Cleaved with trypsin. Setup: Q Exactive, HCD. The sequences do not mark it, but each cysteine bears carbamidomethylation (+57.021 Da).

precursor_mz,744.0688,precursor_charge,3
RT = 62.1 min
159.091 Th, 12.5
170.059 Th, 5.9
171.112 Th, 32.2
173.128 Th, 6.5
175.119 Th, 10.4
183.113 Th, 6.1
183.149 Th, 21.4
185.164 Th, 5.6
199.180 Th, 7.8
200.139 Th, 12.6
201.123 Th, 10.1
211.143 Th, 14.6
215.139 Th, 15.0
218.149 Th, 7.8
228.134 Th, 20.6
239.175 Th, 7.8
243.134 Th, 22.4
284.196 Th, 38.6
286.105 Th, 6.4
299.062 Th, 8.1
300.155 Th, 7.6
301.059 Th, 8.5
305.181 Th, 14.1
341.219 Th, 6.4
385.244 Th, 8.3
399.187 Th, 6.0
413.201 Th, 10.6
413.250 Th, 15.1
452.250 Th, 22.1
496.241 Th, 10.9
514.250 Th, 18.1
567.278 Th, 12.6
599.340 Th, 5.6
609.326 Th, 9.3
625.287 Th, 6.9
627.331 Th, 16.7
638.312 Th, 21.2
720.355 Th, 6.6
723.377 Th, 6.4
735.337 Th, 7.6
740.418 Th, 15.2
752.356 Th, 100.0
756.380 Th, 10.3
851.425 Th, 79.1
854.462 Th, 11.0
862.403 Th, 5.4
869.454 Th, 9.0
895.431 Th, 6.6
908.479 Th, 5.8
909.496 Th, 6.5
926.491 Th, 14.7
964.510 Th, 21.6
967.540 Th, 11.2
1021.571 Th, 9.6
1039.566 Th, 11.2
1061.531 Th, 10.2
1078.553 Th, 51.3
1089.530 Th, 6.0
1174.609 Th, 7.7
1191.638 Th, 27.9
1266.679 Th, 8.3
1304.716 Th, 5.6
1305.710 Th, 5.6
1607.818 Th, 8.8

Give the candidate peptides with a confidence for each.
GIIEPISDTIINLVNADFSAK [99%]

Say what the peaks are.
ion	m/z
y2	218.149
y3	305.181
y4	452.250
y5	567.278
y6	638.312
y7	752.356
y8	851.425
y9	964.510
y10	1078.553
y11	1191.638
y12	1304.716
y15	1607.818
y17++	909.496
b2	171.112
b3	284.196
b9	926.491
b10	1039.566
b12	1266.679
y2-H2O	200.139
y2-NH3	201.123
y7-NH3	735.337
y10-NH3	1061.531
y11-NH3	1174.609
b9-H2O	908.479
internal PI-CO	183.149
internal PI	211.143
internal TI	215.139
internal IN	228.134
internal IE	243.134
internal IIN	341.219
internal PISD	413.201
internal PISDT	514.250
internal PISDTI	627.331
y12 iso1	1305.710

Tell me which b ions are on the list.
b2, b3, b9, b10 and b12.